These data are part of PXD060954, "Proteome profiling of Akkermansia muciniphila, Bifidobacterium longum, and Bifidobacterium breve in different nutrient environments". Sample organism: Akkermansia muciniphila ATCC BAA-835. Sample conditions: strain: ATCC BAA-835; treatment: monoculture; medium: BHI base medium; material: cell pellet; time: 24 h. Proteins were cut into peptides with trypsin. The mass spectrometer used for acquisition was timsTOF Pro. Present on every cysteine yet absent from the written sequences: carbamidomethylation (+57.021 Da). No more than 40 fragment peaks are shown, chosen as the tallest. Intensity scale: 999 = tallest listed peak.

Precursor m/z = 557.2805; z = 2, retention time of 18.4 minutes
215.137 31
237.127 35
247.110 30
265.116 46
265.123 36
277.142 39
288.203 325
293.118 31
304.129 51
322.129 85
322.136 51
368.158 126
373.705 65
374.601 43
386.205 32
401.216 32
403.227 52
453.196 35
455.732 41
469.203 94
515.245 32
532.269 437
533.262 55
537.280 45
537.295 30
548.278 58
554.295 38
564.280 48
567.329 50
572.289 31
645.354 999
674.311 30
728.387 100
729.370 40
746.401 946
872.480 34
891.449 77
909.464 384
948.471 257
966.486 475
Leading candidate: FGYTLEDLR
Reliability: high, 99%
Modified residues: none
Molecular formula: C51H76N12O16
Theoretical neutral mass: 1112.5502 Da
Matched intensity: 87%
Protein's organism: Akkermansia muciniphila
Marked peaks:
m/z 288.203: y2
m/z 403.227: y3
m/z 532.269: y4
m/z 645.354: y5
m/z 746.401: y6
m/z 373.705: y6^2
m/z 909.464: y7
m/z 966.486: y8
m/z 368.158: b3
m/z 469.203: b4
m/z 386.205: y3-NH3
m/z 515.245: y4-NH3
m/z 728.387: y6-H2O
m/z 729.370: y6-NH3
m/z 891.449: y7-H2O
m/z 948.471: y8-H2O
m/z 564.280: b5-H2O
m/z 548.278: precursor-H2O^2
m/z 215.137: TL internal
m/z 265.116: YT internal
m/z 304.129: GYT-H2O internal
m/z 322.136: GYT internal